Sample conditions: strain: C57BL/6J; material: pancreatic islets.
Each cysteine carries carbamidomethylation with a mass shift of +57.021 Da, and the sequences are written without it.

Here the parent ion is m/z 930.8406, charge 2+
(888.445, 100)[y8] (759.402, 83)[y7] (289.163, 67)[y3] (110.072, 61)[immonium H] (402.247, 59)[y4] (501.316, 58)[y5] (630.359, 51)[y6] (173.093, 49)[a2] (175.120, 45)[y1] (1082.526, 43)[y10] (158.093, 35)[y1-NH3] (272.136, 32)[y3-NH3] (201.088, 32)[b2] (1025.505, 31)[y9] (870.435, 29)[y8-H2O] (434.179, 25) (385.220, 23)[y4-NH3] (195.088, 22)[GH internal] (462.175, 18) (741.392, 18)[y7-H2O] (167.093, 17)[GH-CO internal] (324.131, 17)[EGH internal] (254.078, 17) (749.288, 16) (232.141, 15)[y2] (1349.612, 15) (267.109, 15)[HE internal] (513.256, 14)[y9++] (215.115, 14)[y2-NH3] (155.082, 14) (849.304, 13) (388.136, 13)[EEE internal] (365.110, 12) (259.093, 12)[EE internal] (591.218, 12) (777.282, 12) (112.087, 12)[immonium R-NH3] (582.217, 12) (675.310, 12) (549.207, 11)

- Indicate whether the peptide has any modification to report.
  Yes. Modification entry: phosphorylation on S4 and phosphorylation on S5.

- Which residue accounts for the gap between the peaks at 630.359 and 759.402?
  The gap comes to 129.043. The residue that fits is glutamate (E), residue mass 129.043.

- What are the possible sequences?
  AEDS(ph)S(ph)EGHEEEVLGGR
Conf.: 0.99

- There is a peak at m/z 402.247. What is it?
  m/z: 402.247 | Ion: y4 | Description: the last 4 residues (LGGR), charge 1+

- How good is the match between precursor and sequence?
  The theoretical value, m/z 930.8379, yields a relative error of +2.9 ppm.

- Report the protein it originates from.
  Receptor-type tyrosine-protein phosphatase-like N (Ptprn, Q60673), residues 304 to 319.